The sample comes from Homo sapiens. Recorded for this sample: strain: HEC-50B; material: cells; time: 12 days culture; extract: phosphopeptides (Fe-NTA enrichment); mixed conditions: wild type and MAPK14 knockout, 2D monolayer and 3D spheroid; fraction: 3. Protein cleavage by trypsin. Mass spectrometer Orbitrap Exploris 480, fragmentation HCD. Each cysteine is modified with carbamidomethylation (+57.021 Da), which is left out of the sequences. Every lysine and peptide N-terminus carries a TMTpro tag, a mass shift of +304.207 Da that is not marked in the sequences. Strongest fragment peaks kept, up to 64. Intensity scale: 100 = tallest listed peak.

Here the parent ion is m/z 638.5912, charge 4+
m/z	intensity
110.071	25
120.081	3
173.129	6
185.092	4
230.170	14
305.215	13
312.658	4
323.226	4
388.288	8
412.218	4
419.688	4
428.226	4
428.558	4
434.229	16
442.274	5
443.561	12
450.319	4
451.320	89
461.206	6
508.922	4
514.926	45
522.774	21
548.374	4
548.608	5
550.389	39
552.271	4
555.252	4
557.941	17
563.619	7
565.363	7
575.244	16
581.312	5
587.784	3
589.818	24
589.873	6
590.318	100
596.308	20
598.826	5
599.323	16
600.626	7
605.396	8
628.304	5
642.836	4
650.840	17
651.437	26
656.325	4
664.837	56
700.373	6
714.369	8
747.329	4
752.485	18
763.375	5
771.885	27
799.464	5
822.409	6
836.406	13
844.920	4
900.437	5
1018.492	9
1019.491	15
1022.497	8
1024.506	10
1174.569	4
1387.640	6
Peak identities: {"451.32": "y1 +K", "550.39": "y2 +V", "651.44": "y3 +T", "752.49": "y4 +T", "442.27": "b1 +H", "522.77": "b6++", "596.31": "b7++ +F", "664.84": "b8++ +H", "443.56": "b8+++", "714.37": "b9++ +V", "771.89": "b10++ +D", "514.93": "b10+++", "836.41": "b11++ +E", "557.94": "b11+++", "900.44": "b12++ +Q", "600.63": "b12+++", "656.33": "b8-NH3++", "763.38": "b10-NH3++", "110.07": "H immonium", "120.08": "F immonium", "305.22": "cleaved tag"}
Proposed peptide: HTTERDFHVDEQTTVK
Certainty: confident, 99%
Chemical formula: C98[13C]14H177N27[15N]4O36
Theoretical neutral mass: 2550.3324 Da
Precursor error: +1.3 ppm
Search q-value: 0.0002
Residues the ladder does not order: T2-D6